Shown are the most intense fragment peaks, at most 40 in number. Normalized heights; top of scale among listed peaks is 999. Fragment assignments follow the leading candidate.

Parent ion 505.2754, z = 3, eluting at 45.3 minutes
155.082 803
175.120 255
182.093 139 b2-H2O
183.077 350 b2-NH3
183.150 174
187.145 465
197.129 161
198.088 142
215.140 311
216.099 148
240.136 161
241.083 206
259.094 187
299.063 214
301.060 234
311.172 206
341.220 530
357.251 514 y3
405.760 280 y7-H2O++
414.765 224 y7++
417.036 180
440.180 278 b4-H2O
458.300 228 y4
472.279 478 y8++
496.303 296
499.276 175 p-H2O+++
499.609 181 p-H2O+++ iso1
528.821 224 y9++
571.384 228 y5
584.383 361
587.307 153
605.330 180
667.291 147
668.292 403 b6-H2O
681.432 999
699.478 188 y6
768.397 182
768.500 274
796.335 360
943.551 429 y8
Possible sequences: {"QAEELN(+0.98)EKLTPLK": "high"}
PTMs: deamidation on N6 | Molecular formula: C66H112N16O24 | Monoisotopic mass: 1512.8035 Da | Precursor mass error: +0.5 ppm | Cleavages seen: 7 of 12 | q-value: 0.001 | Organism: Homo sapiens

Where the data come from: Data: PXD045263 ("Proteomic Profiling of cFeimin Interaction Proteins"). The sample was obtained from Homo sapiens. Sample conditions: strain: HSkMC; material: skeletal muscle cells; genotype: overexpression of Flag-tagged cFeimin; treatment: adenoviral infection; bait Flag-cFeimin; time: 48 h differentiation; extract: anti-Flag (DYKDDDK) agarose pull-down; fraction: gel region 50-75 kDa. Protein digestion was performed with trypsin. MS/MS on Orbitrap Fusion, fragmentation by HCD.